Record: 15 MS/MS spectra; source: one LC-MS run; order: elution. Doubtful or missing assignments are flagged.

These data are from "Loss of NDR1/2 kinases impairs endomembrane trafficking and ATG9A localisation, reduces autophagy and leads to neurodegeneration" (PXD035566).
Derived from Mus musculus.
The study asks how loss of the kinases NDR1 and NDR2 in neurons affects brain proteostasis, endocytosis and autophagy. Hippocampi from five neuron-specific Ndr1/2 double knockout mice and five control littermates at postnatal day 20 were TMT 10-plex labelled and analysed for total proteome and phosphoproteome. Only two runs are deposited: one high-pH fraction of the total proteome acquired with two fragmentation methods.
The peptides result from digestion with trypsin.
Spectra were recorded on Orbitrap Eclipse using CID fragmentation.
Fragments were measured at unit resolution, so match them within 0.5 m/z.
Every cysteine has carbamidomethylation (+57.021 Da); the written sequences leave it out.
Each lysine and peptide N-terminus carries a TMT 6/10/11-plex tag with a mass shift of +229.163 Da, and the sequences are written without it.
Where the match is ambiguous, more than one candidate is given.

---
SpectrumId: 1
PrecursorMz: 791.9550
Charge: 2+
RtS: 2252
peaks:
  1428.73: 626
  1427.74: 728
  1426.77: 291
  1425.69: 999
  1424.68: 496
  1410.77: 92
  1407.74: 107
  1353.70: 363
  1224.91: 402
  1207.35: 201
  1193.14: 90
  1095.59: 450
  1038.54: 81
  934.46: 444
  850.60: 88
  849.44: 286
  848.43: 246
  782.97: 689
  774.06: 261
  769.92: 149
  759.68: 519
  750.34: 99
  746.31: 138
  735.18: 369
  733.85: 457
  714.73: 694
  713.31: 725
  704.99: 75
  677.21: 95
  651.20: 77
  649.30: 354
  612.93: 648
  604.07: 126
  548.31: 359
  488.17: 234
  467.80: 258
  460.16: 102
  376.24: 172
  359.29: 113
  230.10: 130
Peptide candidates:
#1 EEGSW(+31.99)KK 0.85
Mods: dioxidation on W5
Calculated mass: 1581.8971 Da
Share of listed intensity explained: 27%
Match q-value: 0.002
Organism: Mus musculus
Neutral mass: 1581.895 Da
Residues whose order the peaks leave open: S4-K6
Assigned peaks: 782.97 [p-H2O^2]; 612.93 [y6^2]; 1095.59 [y5]; 1224.91 [y6]; 548.31 [y5^2]; 488.17 [b2]; 1207.35 [b6]; 376.24 [y1]; 359.29 [b1 or y1-NH3]; 460.16 [a2]; 1038.54 [y4]

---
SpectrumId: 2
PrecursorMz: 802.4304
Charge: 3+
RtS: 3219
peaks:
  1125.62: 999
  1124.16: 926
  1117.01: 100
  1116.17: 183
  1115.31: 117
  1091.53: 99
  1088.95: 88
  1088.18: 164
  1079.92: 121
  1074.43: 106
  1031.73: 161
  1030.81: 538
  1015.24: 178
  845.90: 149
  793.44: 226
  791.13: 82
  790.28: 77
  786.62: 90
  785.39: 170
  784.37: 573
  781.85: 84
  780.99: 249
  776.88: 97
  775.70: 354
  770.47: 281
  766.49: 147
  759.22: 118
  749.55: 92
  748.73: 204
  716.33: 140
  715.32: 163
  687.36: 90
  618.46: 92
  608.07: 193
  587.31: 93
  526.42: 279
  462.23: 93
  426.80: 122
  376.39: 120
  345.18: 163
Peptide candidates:
#1 DGGGAQHAQYVGPYRLEK as its M+1 isotope 0.99
Mods: only the fixed ones
Calculated mass: 2403.2701 Da
Share of listed intensity explained: 28%
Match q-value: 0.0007
Organism: Mus musculus
Neutral mass: 2404.269 Da (M+1 peak)
Residues whose order the peaks leave open: G2-A5, G12-R15, L16-E17
Assigned peaks: 1030.81 [y17^2]; 526.42 [b9^2]; 608.07 [b10^2]; 1015.24 [b17^2]; 345.18 [b1]; 715.32 [b6]; 845.90 [y12^2]; 426.80 [b7^2]; 376.39 [y1]; 1091.53 [y7]; 587.31 [b5]; 462.23 [b8^2]; 618.46 [y3]; 687.36 [a6 or y17^3]

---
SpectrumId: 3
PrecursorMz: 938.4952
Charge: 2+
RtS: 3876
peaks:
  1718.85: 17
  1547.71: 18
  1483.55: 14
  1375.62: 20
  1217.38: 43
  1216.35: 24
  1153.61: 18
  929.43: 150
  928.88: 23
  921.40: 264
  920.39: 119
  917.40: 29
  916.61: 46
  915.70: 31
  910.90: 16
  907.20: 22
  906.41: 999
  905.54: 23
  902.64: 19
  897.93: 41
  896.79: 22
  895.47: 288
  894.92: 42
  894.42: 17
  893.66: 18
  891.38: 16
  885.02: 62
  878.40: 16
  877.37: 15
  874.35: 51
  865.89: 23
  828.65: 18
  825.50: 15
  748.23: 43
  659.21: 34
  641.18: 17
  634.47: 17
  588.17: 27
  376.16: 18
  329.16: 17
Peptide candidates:
#1 VTASAPSGM(+15.99)SQPLLDR as its M+1 isotope 0.50
Neutral mass: 1874.976 Da (M+1 peak)
Assigned peaks: 659.21 [b5]; 588.17 [b4]; 1216.35 [y11]; 928.88 [p-H2O^2]

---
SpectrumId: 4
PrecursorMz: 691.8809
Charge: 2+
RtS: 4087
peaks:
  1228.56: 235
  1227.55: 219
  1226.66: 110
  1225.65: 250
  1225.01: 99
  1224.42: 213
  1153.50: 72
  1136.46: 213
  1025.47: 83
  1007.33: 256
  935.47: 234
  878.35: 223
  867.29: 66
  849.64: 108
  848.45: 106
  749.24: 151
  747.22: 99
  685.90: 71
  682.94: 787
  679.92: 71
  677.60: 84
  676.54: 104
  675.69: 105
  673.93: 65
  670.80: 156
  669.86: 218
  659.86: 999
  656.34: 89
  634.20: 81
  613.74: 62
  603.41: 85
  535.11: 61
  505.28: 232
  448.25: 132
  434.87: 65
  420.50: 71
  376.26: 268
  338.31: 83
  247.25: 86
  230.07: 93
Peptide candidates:
#1 W(+31.99)STLEEK 0.90
Mods: dioxidation on W1
Calculated mass: 1381.7495 Da
Share of listed intensity explained: 37%
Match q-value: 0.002
Organism: Mus musculus
Neutral mass: 1381.747 Da
Residues whose order the peaks leave open: T3-L4
Assigned peaks: 682.94 [p-H2O^2]; 376.26 [y1]; 1007.33 [b6]; 935.47 [y6]; 505.28 [y2]; 878.35 [b5]; 749.24 [b4]; 448.25 [b1]; 848.45 [y5]; 634.20 [y3]; 535.11 [b2]

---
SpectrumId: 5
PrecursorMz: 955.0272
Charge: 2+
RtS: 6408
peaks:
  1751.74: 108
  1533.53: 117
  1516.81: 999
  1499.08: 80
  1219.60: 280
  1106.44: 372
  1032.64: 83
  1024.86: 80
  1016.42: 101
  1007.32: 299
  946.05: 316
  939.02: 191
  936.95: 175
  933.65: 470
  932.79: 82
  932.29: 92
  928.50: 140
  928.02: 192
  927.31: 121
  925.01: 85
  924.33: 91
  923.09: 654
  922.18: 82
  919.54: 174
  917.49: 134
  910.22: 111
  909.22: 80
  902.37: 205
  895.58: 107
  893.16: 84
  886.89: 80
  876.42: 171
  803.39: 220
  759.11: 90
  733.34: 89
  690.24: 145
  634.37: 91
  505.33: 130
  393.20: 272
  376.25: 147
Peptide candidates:
#1 YPSIIVNCVEEK 0.99
Mods: only the fixed ones
Calculated mass: 1908.0432 Da
Share of listed intensity explained: 55%
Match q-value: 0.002
Organism: Mus musculus
Neutral mass: 1908.040 Da
Residues whose order the peaks leave open: P2-I4
Assigned peaks: 1516.81 [y11]; 1106.44 [y7]; 946.05 [p-H2O^2]; 1007.32 [y6]; 1219.60 [y8]; 393.20 [b1]; 803.39 [b5]; 902.37 [b6]; 876.42 [y5-NH3]; 376.25 [y1]; 690.24 [b4]; 505.33 [y2]; 1533.53 [b11]; 1016.42 [b7]; 634.37 [y3]; 759.11 [y11^2]; 733.34 [y4]; 893.16 [y5]

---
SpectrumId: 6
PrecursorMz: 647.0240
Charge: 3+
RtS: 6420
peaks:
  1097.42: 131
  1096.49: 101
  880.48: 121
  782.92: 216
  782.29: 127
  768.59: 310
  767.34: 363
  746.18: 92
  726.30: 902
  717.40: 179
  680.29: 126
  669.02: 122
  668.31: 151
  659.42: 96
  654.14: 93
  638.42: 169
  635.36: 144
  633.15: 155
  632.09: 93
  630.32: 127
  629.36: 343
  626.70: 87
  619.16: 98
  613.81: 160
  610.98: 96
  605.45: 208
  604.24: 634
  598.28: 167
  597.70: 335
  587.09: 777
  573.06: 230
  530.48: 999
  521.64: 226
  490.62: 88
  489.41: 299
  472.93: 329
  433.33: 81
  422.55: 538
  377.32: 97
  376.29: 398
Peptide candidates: no confident match
Neutral mass: 1938.050 Da

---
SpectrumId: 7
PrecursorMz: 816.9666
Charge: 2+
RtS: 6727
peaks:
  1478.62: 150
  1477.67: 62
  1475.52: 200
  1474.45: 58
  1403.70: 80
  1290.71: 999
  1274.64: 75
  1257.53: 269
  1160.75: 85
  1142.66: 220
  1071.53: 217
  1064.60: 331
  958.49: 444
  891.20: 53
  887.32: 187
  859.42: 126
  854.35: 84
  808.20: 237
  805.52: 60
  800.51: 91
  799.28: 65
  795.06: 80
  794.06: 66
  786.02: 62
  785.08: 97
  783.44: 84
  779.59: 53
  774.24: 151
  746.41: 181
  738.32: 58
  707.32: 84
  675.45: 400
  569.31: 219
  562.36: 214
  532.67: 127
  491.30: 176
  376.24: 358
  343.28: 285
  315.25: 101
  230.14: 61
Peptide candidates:
#1 LPEPLFTDDK 0.80
Neutral mass: 1631.919 Da
Assigned peaks: 1290.71 [y9]; 376.24 [y1]; 1064.60 [y7]; 343.28 [b1]; 1257.53 [b9]; 808.20 [p-H2O^2]; 1142.66 [b8]; 569.31 [b3]; 491.30 [y2]; 532.67 [y7^2]; 315.25 [a1]; 707.32 [y4]; 854.35 [y5]; 779.59 [b5]

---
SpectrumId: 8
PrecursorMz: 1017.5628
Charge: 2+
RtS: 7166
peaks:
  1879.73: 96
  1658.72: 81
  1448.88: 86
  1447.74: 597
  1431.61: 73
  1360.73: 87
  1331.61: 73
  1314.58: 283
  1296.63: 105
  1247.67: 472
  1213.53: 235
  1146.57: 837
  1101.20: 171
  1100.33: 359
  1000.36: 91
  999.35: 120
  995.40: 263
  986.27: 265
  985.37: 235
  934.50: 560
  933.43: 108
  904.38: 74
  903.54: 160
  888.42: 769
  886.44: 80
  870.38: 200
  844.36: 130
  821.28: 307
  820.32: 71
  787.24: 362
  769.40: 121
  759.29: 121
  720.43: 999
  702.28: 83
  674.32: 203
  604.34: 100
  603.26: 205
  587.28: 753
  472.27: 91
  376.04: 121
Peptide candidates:
#1 ELDSITPDITPGW(+3.99)K 0.85
Mods: oxidation to kynurenine on W13
Calculated mass: 2033.1087 Da
Share of listed intensity explained: 81%
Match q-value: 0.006
Organism: Mus musculus
Neutral mass: 2033.111 Da
Residues whose order the peaks leave open: E1-L2, P11-W13
Assigned peaks: 720.43 [y4]; 1146.57 [y8]; 888.42 [b6]; 587.28 [b3]; 1447.74 [y11]; 934.50 [y6]; 1247.67 [y9]; 787.24 [b5]; 1100.33 [b8]; 821.28 [y5]; 1314.58 [b10]; 1213.53 [b9]; 985.37 [b7]; 674.32 [b4]; 870.38 [b6-H2O]; 1101.20 [b8 13C]; 376.04 [y1]; 769.40 [b5-H2O]; 759.29 [a5]; 1296.63 [b10-H2O]; 472.27 [b2]; 1360.73 [y10]; 1448.88 [y11 13C]; 702.28 [y4-H2O]; 1658.72 [b13]

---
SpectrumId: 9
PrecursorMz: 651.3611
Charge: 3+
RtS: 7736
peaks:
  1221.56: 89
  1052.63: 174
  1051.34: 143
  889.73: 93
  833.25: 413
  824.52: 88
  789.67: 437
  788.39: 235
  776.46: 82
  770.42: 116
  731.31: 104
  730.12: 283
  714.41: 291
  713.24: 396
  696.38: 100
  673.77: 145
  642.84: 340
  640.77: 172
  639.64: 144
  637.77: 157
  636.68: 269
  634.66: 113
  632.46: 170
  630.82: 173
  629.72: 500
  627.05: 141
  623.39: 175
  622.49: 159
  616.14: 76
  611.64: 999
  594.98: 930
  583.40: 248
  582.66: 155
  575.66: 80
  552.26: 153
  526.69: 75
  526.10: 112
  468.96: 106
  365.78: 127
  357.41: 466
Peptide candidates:
#1 TVYETLDIGW(+15.99)QLLR 0.40
Neutral mass: 1951.061 Da
Assigned peaks: 611.64 [b9^2]; 833.25 [b12^2]; 713.24 [y5-H2O]; 788.39 [y6]; 582.66 [b8^2]; 770.42 [y6-H2O]; 526.10 [b7^2]; 468.96 [b6^2]; 889.73 [b13^2]; 1221.56 [b9]; 776.46 [b11^2]; 616.14 [y10^2]

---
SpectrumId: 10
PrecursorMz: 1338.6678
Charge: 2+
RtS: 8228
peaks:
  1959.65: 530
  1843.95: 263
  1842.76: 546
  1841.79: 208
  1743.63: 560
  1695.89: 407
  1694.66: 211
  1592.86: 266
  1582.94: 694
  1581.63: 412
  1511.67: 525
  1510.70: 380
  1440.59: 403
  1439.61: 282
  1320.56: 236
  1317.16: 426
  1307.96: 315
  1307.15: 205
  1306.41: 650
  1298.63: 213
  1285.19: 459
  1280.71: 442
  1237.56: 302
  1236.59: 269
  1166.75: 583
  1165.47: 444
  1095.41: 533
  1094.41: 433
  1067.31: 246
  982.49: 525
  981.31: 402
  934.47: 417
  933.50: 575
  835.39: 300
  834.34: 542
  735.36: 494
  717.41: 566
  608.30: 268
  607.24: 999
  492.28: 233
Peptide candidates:
#1 FDDGAVFLAACSSGDTDEVLK as its M+1 isotope 0.99
Mods: only the fixed ones
Calculated mass: 2674.3202 Da
Share of listed intensity explained: 44%
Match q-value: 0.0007
Organism: Mus musculus
Neutral mass: 2675.321 Da (M+1 peak)
Residues whose order the peaks leave open: F1-D2, G4-A5, C11-D15, T16-D17, E18-K21
Assigned peaks: 607.24 [b3]; 933.50 [y6]; 717.41 [y4]; 834.34 [b6]; 735.36 [b5]; 1165.47 [b9]; 1094.41 [b8]; 934.47 [y6 13C]; 1581.63 [y13]; 981.31 [b7]; 1510.70 [y12]; 835.39 [b6 13C]; 1439.61 [y11]; 1236.59 [b10]; 608.30 [b3 13C]; 492.28 [b2]; 1694.66 [y14]; 1841.79 [y15]

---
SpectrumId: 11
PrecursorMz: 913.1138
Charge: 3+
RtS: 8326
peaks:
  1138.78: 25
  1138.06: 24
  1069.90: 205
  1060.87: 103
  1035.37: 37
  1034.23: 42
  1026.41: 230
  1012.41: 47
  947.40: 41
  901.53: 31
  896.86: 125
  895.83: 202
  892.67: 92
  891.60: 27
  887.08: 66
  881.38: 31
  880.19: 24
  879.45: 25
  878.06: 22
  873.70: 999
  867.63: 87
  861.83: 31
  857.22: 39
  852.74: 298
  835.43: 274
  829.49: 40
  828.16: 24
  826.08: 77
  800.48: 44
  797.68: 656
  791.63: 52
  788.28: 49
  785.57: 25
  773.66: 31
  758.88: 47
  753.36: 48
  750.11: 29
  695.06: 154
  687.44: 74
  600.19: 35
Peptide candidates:
#1 SQLEAVFLRDWESPYSHDLDT 0.99
Mods: only the fixed ones
Calculated mass: 2736.3234 Da
Share of listed intensity explained: 71%
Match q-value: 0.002
Organism: Mus musculus
Neutral mass: 2736.320 Da
Residues whose order the peaks leave open: S1-F7, L8-D10, W11-E12, P14-S16, H17-D18
Assigned peaks: 873.70 [b20^3]; 797.68 [b18^3]; 852.74 [b12^2]; 835.43 [b19^3]; 1026.41 [b15^2 or y17^2]; 1069.90 [b16^2]; 895.83 [b13^2]; 695.06 [b10^2]; 867.63 [y14^2]; 947.40 [y8]; 600.19 [y5]

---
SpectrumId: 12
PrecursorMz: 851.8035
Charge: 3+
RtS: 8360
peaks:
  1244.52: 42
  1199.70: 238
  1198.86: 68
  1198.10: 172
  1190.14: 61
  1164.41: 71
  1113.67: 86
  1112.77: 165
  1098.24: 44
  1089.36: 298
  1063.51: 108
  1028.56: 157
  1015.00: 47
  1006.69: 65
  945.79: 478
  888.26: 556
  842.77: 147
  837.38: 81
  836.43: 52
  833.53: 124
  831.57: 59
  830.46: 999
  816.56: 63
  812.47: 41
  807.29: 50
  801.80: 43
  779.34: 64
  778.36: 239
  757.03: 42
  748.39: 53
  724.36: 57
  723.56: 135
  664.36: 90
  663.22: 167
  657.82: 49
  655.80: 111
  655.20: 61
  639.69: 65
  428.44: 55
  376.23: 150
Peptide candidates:
#1 VVLSLSTQADRLFDDATDK as its M+1 isotope 0.99
Mods: only the fixed ones
Calculated mass: 2551.3899 Da
Share of listed intensity explained: 67%
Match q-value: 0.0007
Organism: Mus musculus
Neutral mass: 2552.389 Da (M+1 peak)
Residues whose order the peaks leave open: S4-T7, Q8-D10, R11-L12, A16-D18
Assigned peaks: 830.46 [b13^2]; 888.26 [b14^2]; 945.79 [b15^2]; 1089.36 [b18^2]; 778.36 [y5]; 663.22 [y4]; 1112.77 [y18^2]; 376.23 [y1]; 723.56 [b5-H2O]; 655.80 [y9^2]; 1063.51 [y17^2]; 664.36 [y4 13C]; 1006.69 [y16^2]; 779.34 [y5 13C]; 428.44 [b2]; 757.03 [b12^2]; 812.47 [y12^2]

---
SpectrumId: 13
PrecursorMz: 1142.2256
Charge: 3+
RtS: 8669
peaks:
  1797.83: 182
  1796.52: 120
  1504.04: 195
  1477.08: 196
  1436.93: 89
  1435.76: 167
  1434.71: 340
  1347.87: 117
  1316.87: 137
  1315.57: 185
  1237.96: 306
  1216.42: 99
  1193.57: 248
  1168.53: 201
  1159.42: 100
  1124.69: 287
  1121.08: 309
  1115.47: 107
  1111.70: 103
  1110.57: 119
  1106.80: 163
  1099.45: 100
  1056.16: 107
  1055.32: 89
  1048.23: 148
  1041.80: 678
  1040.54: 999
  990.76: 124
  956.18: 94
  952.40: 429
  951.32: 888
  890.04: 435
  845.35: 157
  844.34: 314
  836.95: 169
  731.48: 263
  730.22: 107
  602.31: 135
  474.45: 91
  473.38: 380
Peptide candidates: unassigned
Neutral mass: 3423.655 Da

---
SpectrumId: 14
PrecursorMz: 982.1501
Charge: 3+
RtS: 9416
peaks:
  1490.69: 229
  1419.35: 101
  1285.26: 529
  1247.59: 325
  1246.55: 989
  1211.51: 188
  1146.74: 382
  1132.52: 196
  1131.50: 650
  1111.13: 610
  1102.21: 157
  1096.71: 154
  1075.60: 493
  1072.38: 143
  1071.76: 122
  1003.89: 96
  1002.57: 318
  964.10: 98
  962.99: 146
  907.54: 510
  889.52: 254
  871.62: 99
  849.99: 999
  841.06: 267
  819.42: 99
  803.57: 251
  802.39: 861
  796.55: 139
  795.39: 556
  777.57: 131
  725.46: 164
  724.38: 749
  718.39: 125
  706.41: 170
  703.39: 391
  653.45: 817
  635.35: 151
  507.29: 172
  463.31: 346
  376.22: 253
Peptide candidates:
#1 NYPVVSIEDPFDQDDWAAW(+3.99)SK 0.90
Mods: oxidation to kynurenine on W19
Calculated mass: 2943.4332 Da
Share of listed intensity explained: 92%
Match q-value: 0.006
Organism: Mus musculus
Neutral mass: 2943.428 Da
Residues whose order the peaks leave open: N1-Y2, P3-V4, P10-F11, D12-Q13, D15-W16
Assigned peaks: 849.99 [y12^2]; 1246.55 [b9]; 802.39 [b5]; 653.45 [y3]; 724.38 [y4]; 1131.50 [b8]; 1111.13 [b17^2]; 795.39 [y5]; 1285.26 [b20^2]; 907.54 [y13^2]; 1075.60 [b16^2]; 703.39 [b4]; 1146.74 [b18^2]; 463.31 [y2]; 1247.59 [b9 13C]; 1002.57 [b7]; 841.06 [y12-H2O^2]; 889.52 [b6]; 376.22 [y1]; 1490.69 [b11]; 1132.52 [b8 13C]; 1211.51 [y8]; 507.29 [b2]; 706.41 [y4-H2O]; 725.46 [y4 13C]; 1102.21 [b17-H2O^2]; 1096.71 [y7]; 635.35 [y3-H2O]; 962.99 [y14-H2O^2]; 1072.38 [y16^2]; 796.55 [y5 13C]

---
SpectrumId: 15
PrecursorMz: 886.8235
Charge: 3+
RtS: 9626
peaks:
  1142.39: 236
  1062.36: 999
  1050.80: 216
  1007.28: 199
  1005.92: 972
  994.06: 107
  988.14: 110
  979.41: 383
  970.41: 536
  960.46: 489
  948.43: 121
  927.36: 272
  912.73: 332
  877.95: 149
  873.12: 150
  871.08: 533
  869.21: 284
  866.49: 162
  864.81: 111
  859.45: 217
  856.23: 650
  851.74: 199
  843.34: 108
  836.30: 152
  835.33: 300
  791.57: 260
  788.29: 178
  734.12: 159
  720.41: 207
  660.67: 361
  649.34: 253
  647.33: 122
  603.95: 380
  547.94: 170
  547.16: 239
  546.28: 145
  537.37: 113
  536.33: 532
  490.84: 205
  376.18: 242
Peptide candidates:
#1 LGAN(+0.98)SGLHIIIFDEIDAICK 0.70
Neutral mass: 2657.449 Da
Assigned peaks: 1062.36 [b18^2]; 1005.92 [b17^2]; 856.23 [b14^2]; 970.41 [b16^2]; 536.33 [y2]; 603.95 [b10^2]; 660.67 [b11^2]; 912.73 [b15^2]; 835.33 [y5]; 791.57 [b13^2]; 649.34 [y3]; 376.18 [y1]; 1142.39 [b19^2]; 720.41 [y4]; 490.84 [b8^2]; 734.12 [b12^2]; 836.30 [y5 13C]; 948.43 [y6]; 537.37 [y2 13C]; 843.34 [b7]